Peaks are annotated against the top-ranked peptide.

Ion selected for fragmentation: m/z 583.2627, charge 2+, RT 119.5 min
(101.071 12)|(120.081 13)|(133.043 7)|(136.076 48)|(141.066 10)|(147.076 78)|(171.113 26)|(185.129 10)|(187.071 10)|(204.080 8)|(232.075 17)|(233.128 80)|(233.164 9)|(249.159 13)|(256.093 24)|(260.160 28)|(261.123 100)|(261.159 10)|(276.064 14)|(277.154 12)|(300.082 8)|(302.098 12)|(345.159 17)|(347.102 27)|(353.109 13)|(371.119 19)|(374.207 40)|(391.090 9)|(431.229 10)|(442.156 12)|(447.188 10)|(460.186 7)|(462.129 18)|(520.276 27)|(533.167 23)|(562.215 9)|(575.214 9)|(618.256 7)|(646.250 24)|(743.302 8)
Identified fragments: 133.043 = imm. C(cam), 136.076 = imm. Y, 147.076 = y2, 187.071 = b2, 260.160 = y3, 302.098 = b3, 345.159 = int C[Carbamidomethyl]AL, 347.102 = int DC[Carbamidomethyl]A, 374.207 = int LPY, 391.090 = int DDC[Carbamidomethyl], 431.229 = int PYLG, 460.186 = int DC[Carbamidomethyl]AL, 462.129 = b4, 520.276 = y5, 533.167 = b5, 618.256 = a6, 646.250 = b6, 743.302 = b7
Top hit: ADDC[Carbamidomethyl]ALPYLGA
Confidence in the match: very high
Mods: carbamidomethylation on C4
Error: -1.1 ppm
Share of listed intensity explained: 48%
Bond coverage: 8 of 10
From protein: Tubulointerstitial nephritis antigen-like (TINAGL1, Q9GZM7)
Taxon: Homo sapiens
Cleavage: one end was not made by the enzyme

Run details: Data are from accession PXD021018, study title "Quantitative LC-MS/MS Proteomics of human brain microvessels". Sample: Homo sapiens. Label-free quantitative proteomics of microvessels isolated from human brain samples to measure drug-metabolizing enzymes, transporters and other proteins for use in physiologically based pharmacokinetic models. The samples are individual donor brains. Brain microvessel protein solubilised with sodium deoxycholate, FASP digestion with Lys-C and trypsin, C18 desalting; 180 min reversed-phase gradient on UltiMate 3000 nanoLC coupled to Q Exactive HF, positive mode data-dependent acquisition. Experimental condition: material: brain microvessels; extract: tryptic peptides (FASP). Protease: trypsin. Instrument: Q Exactive HF; fragmentation: HCD.